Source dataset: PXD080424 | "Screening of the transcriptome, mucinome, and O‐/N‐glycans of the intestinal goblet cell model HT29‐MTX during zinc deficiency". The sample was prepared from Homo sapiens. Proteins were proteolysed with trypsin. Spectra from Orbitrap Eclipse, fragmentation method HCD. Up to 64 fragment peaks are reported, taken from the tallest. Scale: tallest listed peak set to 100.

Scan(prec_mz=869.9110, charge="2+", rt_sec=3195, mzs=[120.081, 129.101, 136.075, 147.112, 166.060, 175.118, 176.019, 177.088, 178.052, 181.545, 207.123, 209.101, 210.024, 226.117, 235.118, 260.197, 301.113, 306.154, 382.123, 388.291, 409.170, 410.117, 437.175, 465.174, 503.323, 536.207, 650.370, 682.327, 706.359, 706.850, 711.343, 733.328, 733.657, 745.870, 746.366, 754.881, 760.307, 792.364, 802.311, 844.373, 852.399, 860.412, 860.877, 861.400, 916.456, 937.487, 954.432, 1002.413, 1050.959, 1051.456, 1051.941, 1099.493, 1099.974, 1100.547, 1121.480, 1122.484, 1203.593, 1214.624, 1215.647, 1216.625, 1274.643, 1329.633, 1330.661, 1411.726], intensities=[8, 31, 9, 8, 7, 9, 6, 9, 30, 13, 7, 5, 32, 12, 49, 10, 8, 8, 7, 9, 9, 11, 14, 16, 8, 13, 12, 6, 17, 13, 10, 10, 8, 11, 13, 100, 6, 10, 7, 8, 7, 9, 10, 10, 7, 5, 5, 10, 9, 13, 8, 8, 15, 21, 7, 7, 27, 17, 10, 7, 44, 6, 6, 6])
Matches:
1) DDPHACYSTVFDKLK [99%]
Mods: none
Chemical formula: C77H115N19O25S
Calculated mass: 1737.8032 Da
Bond coverage: 8 of 14
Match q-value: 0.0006
Protein: Albumin (ALB, P02769)
Protein positions: 387-401
Organism: Bos taurus
Stretches of unproven order: C6-F11
Identified fragments:
754.881	y13^2
1274.643	y11
129.101	y1-18
1203.593	y10
706.359	y12^2
465.174	b4
437.175	a4
746.366	y13-17^2
536.207	b5
745.870	y13-18^2
861.400	prec-17^2
260.197	y2
388.291	y3
136.075	imm(Y)
147.112	y1
306.154	internal-PHA
503.323	y4
120.081	imm(F)
1411.726	y12